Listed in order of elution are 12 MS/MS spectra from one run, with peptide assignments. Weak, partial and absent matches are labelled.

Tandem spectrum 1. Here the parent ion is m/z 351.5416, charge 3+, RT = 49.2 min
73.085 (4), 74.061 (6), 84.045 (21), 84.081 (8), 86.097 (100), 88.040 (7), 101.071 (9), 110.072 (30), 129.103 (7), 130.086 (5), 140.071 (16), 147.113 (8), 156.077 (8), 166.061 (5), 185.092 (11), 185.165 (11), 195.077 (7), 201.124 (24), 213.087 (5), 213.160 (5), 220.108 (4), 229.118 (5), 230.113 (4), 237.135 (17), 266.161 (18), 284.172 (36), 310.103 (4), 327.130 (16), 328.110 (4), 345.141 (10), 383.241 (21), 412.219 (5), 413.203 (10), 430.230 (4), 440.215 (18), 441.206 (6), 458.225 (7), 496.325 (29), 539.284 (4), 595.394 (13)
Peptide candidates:
1. QTDIVLVHK, 99%
Matched peaks:
- 74.061: y1²⁺
- 84.045: imm Q-NH3
- 84.081: imm K-NH3
- 86.097: imm L/I
- 88.040: imm D
- 101.071: a1
- 110.072: imm H
- 129.103: y1-H2O
- 130.086: y1-NH3
- 147.113: y1
- 185.165: int IV-CO
- 201.124: int DI-CO
- 213.087: b2-NH3
- 213.160: int IV
- 229.118: int DI
- 230.113: b2
- 237.135: int VH
- 266.161: y2-H2O
- 284.172: y2
- 327.130: b3-H2O
- 345.141: b3
- 383.241: y3
- 430.230: a4
- 440.215: b4-H2O
- 458.225: b4
- 496.325: y4
- 539.284: b5-H2O
- 595.394: y5

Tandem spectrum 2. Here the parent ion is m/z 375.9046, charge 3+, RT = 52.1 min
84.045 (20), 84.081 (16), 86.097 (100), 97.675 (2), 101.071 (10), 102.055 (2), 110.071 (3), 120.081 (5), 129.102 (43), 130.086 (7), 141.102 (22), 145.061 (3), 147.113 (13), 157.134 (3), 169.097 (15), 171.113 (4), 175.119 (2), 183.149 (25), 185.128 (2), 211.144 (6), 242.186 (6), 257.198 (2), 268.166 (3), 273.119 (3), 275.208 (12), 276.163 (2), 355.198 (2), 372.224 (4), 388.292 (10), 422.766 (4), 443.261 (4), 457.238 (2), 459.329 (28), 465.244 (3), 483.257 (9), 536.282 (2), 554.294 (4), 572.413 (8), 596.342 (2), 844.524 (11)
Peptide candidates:
1. APIGSQIALKK, 99%
Matched peaks:
- 84.045: imm Q-NH3
- 84.081: imm K-NH3
- 86.097: imm L/I
- 101.071: imm Q
- 129.102: y1-H2O
- 130.086: y1-NH3
- 141.102: a2
- 145.061: int GS
- 147.113: y1
- 157.134: int IA-CO
- 169.097: b2
- 171.113: int IG
- 183.149: int PI-CO
- 185.128: int IA
- 211.144: int PI
- 242.186: int LK
- 257.198: y2-H2O
- 268.166: int PIG
- 273.119: int GSQ
- 275.208: y2
- 355.198: int PIGS
- 388.292: y3
- 422.766: y8²⁺
- 459.329: y4
- 483.257: int PIGSQ
- 536.282: b6-H2O
- 554.294: b6
- 572.413: y5
- 596.342: int PIGSQI
- 844.524: y8

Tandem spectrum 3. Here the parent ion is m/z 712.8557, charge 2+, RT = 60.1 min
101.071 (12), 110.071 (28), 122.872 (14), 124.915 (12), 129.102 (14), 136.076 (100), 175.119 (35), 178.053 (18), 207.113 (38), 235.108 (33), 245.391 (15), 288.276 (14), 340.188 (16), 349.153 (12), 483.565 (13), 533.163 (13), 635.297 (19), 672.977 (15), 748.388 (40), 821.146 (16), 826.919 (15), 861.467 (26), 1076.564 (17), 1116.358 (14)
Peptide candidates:
1. YANSQILNDGTTK, 90%
Matched peaks:
- 101.071: imm Q
- 129.102: y1-H2O
- 136.076: imm Y
- 207.113: a2
- 235.108: b2
- 349.153: b3
- 635.297: y6
- 748.388: y7
- 861.467: y8
- 1076.564: y10

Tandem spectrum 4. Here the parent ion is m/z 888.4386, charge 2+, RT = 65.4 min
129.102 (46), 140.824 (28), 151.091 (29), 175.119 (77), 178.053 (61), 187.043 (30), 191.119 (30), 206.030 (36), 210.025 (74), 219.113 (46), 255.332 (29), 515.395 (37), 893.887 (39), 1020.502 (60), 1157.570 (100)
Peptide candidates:
1. FALSAEHNTANTVASSR, 90%
Matched peaks:
- 175.119: y1
- 191.119: a2
- 219.113: b2
- 1020.502: y10
- 1157.570: y11

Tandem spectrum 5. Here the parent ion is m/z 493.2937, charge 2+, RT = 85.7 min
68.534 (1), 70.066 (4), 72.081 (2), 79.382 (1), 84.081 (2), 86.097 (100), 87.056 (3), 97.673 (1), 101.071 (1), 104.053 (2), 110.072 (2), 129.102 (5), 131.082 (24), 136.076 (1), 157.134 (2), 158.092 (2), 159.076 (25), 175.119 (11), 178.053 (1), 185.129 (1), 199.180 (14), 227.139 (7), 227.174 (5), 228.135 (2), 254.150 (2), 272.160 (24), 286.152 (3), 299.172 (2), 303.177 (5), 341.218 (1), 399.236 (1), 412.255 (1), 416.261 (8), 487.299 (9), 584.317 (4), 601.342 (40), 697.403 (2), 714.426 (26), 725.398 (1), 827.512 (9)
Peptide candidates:
1. SALLNALQR, 99%
Matched peaks:
- 86.097: imm L/I
- 87.056: imm N
- 101.071: imm Q
- 131.082: a2
- 157.134: int AL-CO
- 158.092: y1-NH3
- 159.076: b2
- 175.119: y1
- 185.129: int AL
- 199.180: int LL-CO
- 227.174: int LL
- 228.135: int LN
- 254.150: b3-H2O
- 272.160: b3
- 286.152: y2-NH3
- 299.172: int LNA
- 303.177: y2
- 341.218: int LLN
- 399.236: y3-NH3
- 412.255: int ALLN
- 416.261: y3
- 487.299: y4
- 584.317: y5-NH3
- 601.342: y5
- 697.403: y6-NH3
- 714.426: y6
- 827.512: y7

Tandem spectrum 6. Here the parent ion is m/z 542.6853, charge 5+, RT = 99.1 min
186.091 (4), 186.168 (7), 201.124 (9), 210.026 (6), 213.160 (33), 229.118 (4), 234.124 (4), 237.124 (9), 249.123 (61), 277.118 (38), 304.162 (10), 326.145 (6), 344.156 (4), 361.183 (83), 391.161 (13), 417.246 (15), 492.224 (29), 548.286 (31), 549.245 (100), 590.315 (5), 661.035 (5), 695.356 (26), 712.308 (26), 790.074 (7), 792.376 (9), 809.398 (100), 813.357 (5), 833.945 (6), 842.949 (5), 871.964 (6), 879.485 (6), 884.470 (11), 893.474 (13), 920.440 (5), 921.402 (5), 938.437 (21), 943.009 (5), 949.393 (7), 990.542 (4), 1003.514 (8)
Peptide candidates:
1. IVEGSRLPFGGKRPPFGTTYGMGER, 90%
Matched peaks:
- 201.124: int VE-CO
- 213.160: b2
- 229.118: int VE
- 304.162: y2
- 344.156: y3-NH3
- 361.183: y3
- 492.224: y4
- 549.245: y5
- 712.308: y6
- 790.074: y22³⁺
- 813.357: y7
- 990.542: b19-H2O²⁺
Further peaks fit a co-eluting peptide: FENFMIER/2 at m/z 543.26, with b2 277.118, b3 391.161, y3 417.246, y4 548.286, y5 695.356, y6 809.398, y7 938.437

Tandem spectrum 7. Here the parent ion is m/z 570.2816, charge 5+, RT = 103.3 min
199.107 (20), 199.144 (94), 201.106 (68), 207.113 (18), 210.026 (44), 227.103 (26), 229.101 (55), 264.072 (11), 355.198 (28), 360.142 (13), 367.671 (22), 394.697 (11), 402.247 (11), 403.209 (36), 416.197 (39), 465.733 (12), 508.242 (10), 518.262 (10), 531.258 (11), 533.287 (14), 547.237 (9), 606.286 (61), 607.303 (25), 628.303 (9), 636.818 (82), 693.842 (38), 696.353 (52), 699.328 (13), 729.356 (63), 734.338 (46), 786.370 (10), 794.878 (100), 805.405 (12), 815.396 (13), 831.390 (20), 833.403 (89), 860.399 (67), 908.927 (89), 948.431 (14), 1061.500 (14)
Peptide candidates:
1. VVPEKYTDVPMMANPARHDYMNIR, 90%
Matched peaks:
- 199.107: int PE-CO
- 199.144: b2
- 201.106: int PM-CO
- 227.103: int PE
- 229.101: int PM
- 355.198: int PEK
- 360.142: int PMM
- 402.247: y3
- 508.242: int KYTD
- 518.262: int PEKY
- 533.287: y4
- 606.286: y15³⁺
- 628.303: y10-NH3²⁺
- 636.818: y10²⁺
- 693.842: y11²⁺
- 696.353: y5
- 729.356: y12²⁺
- 734.338: int PEKYTD
- 786.370: y13-NH3²⁺
- 794.878: y13²⁺
- 860.399: y14²⁺
- 908.927: y15²⁺
- 948.431: y7

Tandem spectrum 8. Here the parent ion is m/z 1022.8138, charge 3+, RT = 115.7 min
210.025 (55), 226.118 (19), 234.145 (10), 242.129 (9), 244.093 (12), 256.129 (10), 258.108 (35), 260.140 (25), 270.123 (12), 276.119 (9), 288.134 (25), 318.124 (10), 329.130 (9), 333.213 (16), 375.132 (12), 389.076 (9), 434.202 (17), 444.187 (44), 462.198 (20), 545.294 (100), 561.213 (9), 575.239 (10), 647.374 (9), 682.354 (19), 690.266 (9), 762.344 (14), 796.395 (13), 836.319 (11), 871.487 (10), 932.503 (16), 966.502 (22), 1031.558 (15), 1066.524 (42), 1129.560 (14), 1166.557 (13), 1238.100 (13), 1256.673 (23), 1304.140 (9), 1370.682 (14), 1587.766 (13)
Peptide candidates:
1. SSTWMNEVPETRYDQLYGINHPDVSK, 90%
Matched peaks:
- 234.145: y2
- 244.093: int NE
- 258.108: b3-H2O
- 260.140: int TW-CO
- 270.123: int TW-H2O
- 276.119: b3
- 288.134: int TW
- 333.213: y3
- 375.132: int MNE
- 434.202: a4
- 444.187: b4-H2O
- 462.198: b4
- 545.294: y5
- 561.213: int WMNE
- 682.354: y6
- 762.344: int PETRYD
- 796.395: y7
- 836.319: b7
- 966.502: y9
- 1066.524: y18²⁺
- 1129.560: y10

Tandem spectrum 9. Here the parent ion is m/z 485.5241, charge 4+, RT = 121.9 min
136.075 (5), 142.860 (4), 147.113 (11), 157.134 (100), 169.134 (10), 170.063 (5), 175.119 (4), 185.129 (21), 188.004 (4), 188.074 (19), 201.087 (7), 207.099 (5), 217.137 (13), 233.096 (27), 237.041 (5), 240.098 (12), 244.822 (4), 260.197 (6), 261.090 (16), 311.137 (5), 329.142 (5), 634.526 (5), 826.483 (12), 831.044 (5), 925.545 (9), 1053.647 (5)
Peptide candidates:
1. ALMEQAELKVYKQFLK, 90%
Matched peaks:
- 136.075: imm Y
- 147.113: y1
- 157.134: a2
- 185.129: b2
- 201.087: int AE
- 233.096: int ME-CO
- 260.197: y2
- 261.090: int ME
- 826.483: y6
- 925.545: y7
- 1053.647: y8

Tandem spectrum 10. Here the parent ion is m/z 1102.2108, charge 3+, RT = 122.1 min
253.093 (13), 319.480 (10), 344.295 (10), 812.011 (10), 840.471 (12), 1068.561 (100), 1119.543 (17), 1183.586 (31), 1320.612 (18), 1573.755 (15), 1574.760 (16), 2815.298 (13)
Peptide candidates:
1. ALEDHPLREYFTTPSNLHDPMSVATGLHR, 60%
Matched peaks:
- 253.093: int DH
- 840.471: y8
- 1068.561: y10
- 1183.586: y11
- 1573.755: b13
- 1574.760: b13+i

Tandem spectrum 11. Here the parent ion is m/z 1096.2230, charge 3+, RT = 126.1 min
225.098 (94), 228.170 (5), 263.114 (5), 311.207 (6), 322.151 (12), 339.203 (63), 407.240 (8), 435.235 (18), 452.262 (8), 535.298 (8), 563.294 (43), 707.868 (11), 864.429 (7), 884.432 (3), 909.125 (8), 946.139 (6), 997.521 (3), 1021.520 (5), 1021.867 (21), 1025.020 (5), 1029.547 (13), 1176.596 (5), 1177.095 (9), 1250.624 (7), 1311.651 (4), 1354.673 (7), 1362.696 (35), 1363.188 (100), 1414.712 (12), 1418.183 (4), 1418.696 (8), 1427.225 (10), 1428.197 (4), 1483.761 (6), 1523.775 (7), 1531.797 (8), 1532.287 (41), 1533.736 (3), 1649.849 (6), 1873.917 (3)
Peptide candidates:
1. SHPLQPQFGFVHALPTDNRDAIVQQWER, 90%
Matched peaks:
- 225.098: b2
- 322.151: b3
- 339.203: int PLQ
- 407.240: a4
- 435.235: b4
- 535.298: a5
- 563.294: b5
- 707.868: y11²⁺
- 864.429: y14²⁺
- 1021.520: y26³⁺
- 1025.020: y17²⁺
- 1029.547: y8
- 1176.596: y20²⁺
- 1177.095: y20²⁺+i
- 1362.696: y23²⁺
- 1363.188: y23²⁺+i
- 1414.712: y11
- 1531.797: y26²⁺

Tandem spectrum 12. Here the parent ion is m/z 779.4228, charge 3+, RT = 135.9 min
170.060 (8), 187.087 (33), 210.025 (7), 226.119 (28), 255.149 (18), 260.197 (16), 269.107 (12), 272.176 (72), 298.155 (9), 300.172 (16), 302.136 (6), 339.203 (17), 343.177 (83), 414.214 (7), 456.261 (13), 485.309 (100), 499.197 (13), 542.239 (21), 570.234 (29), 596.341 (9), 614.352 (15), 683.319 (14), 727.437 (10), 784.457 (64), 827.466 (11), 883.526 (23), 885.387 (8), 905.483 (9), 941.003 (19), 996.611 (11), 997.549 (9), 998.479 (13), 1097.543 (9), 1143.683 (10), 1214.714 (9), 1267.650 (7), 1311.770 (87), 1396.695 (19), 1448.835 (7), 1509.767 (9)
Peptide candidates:
1. GVWIATEMHPAFLVGLEPQLK, 99%
Matched peaks:
- 226.119: int PQ
- 260.197: y2
- 269.107: int MH
- 272.176: int WI-CO
- 300.172: int WI
- 302.136: int ATE
- 339.203: int PQL
- 343.177: b3
- 456.261: b4
- 485.309: y4
- 499.197: int TEMH
- 596.341: y5-H2O
- 614.352: y5
- 727.437: y6
- 784.457: y7
- 883.526: y8
- 905.483: y16²⁺
- 941.003: y17²⁺
- 996.611: y9
- 997.549: y18²⁺
- 1143.683: y10
- 1214.714: y11
- 1311.770: y12
- 1448.835: y13

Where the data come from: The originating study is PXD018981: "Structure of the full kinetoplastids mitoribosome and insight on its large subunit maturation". Organisms in this study: Leishmania tarentolae and Trypanosoma cruzi cruzi. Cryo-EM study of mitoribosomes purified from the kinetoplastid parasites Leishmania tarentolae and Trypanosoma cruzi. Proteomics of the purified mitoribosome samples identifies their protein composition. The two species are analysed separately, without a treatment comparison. enzyme=trypsin. Spectra from Q Exactive, fragmentation method HCD.